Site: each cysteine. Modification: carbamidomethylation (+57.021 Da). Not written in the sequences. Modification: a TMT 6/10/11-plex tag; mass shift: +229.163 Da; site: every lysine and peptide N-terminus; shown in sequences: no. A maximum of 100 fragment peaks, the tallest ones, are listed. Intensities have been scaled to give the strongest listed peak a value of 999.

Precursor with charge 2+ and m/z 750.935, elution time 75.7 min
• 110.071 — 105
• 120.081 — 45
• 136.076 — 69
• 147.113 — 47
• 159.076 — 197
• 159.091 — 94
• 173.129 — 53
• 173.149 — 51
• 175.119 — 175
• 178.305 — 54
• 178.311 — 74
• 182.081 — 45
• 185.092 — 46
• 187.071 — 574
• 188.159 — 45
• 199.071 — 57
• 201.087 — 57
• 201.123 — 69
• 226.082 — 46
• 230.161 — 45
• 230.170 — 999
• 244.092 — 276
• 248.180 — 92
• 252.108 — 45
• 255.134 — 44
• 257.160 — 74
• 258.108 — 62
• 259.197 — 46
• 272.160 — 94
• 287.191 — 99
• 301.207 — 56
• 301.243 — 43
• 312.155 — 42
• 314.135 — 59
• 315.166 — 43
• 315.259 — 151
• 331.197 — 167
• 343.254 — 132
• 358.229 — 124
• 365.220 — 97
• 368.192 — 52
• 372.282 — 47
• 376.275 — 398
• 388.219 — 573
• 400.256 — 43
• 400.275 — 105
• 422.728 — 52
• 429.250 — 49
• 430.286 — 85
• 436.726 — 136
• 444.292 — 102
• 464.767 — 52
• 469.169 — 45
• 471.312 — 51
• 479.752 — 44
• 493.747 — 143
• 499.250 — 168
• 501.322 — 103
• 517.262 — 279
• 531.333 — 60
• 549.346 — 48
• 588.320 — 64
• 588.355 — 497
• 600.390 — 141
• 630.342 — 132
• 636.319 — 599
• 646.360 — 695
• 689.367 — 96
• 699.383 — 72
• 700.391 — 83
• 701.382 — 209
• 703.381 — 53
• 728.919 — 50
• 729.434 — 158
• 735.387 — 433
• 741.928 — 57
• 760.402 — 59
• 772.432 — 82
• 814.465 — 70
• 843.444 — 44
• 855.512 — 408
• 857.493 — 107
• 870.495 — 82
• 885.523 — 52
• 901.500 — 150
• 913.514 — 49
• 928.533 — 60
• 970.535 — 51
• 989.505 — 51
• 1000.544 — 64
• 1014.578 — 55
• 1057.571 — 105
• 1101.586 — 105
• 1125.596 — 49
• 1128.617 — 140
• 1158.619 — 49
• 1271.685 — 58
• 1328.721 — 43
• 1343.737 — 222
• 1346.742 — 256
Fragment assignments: y1 at 175.12 | y4 at 444.29 | y7 at 772.43 | y9 at 1000.54 | y10 at 1101.59 | b1 at 287.19 | b2 at 400.28 | b3 at 501.32 | b4 at 600.39 | b5 at 729.43 | b6 at 857.49 | b7 at 928.53 | b8 at 1057.57 | b9 at 1128.62 | y2-NH3 at 257.16 | a1 at 259.20 | a2 at 372.28 | parent-H2O²⁺ at 741.93 | tag ion at 230.17
Rank 1: GLTVEQAEAVVR (confidence 90%)
Modified residues: only the fixed ones | Elemental formula: C62[13C]4H114N17[15N]O21 | Calculated mass: 1499.8510 Da | Explained intensity: 21% | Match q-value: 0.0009 | Protein's organism: Mus musculus

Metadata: Sample source (organism): Mus musculus. The sample: material: jejunal tissue. The digesting enzyme was trypsin. The measurements used Orbitrap Fusion Lumos as the mass spectrometer and HCD for fragmentation.